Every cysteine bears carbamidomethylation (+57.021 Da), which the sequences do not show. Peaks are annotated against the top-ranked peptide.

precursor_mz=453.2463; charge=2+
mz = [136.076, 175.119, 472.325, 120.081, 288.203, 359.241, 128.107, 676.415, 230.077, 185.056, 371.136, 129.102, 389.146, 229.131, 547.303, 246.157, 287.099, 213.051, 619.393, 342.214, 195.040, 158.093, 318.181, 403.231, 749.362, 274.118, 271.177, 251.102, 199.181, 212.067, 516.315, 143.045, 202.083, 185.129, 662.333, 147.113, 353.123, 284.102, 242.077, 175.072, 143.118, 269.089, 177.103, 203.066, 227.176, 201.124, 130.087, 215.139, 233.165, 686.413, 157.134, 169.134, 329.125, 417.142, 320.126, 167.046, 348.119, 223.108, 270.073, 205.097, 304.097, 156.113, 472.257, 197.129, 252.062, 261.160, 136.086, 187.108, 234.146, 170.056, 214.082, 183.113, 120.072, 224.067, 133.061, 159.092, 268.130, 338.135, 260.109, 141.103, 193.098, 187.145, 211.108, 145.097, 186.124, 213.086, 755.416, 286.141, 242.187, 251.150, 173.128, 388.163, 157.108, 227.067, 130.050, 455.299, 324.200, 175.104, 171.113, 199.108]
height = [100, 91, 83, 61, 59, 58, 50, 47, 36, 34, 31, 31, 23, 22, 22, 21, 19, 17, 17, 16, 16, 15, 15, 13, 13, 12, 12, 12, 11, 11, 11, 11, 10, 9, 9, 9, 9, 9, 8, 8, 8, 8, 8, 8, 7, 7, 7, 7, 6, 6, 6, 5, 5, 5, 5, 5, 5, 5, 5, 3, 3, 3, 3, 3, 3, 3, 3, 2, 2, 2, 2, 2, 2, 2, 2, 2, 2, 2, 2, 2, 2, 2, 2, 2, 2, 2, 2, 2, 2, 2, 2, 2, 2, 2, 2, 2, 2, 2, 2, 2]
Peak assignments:
y1 +R: 175.119
y2 +A: 246.157
y3 +L: 359.241
y4 +I: 472.325
y5 +F: 619.393
y6 +G: 676.415
b2 +DN: 230.077
b3 +G: 287.099
y1-H2O: 157.108
y1-NH3: 158.093
y2-NH3: 229.131
y3-NH3: 342.214
y4-NH3: 455.299
b2-H2O: 212.067
b2-NH3: 213.051
b3-H2O: 269.089
b3-NH3: 270.073
b4-NH3: 417.142
a2: 202.083
internal LA-CO: 157.134
internal GF-CO: 177.103
internal LA: 185.129
internal IL-CO: 199.181
internal GF: 205.097
internal IL: 227.176
internal FI-CO: 233.165
internal FI: 261.160
internal GFI: 318.181
Imm-F: 120.081
Top hit: DNGFILAR, probability 99%
Molecular formula: C40H64N12O12; Calculated mass: 904.4767 Da; Precursor mass error: +1.5 ppm; Backbone bonds with an ion: 6 of 7; From protein: Phosphoribosyl transferase domain protein (TDE_1545, Q73MG3); Location: 12-19; Protein's organism: Treponema denticola; Precursor neutral mass: 904.478 Da; Residues the ladder does not order: D1-N2

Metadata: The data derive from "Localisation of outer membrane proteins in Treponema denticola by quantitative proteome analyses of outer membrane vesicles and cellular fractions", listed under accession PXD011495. The biological material was derived from Treponema denticola ATCC 35405. Protein cleavage by trypsin. Instrument and fragmentation method: Q Exactive, HCD.